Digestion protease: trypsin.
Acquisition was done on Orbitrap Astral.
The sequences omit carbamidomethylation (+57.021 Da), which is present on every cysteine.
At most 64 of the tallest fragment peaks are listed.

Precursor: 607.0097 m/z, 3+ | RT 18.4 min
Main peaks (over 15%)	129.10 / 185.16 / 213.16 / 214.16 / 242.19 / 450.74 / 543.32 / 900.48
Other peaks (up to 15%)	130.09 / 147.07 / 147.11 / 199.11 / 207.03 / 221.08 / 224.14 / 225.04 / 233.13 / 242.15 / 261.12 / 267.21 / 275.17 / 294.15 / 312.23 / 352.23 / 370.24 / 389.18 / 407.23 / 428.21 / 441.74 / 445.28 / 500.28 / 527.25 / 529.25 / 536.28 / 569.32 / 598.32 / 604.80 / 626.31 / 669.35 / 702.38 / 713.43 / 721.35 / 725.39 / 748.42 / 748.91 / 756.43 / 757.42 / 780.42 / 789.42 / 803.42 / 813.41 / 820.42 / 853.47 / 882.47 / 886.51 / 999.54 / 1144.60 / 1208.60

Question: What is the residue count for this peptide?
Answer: It contains 15 residues.

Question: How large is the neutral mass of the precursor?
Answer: That works out to 1818.007 Da: (m/z − 1.00728) × 3.

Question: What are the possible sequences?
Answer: IKQLKPYQVNAELM[Oxidation]K (firm)

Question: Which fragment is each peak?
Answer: [(129.10, "y1-H2O"), (130.09, "y1-NH3"), (147.11, "y1"), (242.19, "b2"), (294.15, "y2"), (352.23, "b3-H2O"), (370.24, "b3"), (407.23, "y3"), (536.28, "y4"), (569.32, "y14+++"), (604.80, "y10++"), (721.35, "y6"), (725.39, "y12++"), (756.43, "y7-CH4SO"), (757.42, "y13-CH4SO++"), (780.42, "y13-H2O++"), (789.42, "y13++"), (820.42, "y7"), (853.47, "y14++"), (1144.60, "y10-CH4SO"), (1208.60, "y10")]
Likely also present: VLVPTQEAVQK (2+), giving b2 213.16, y2 275.17, b3 312.23, y4 445.28, y6 702.38, y7 803.42, y8 900.48, y9 999.54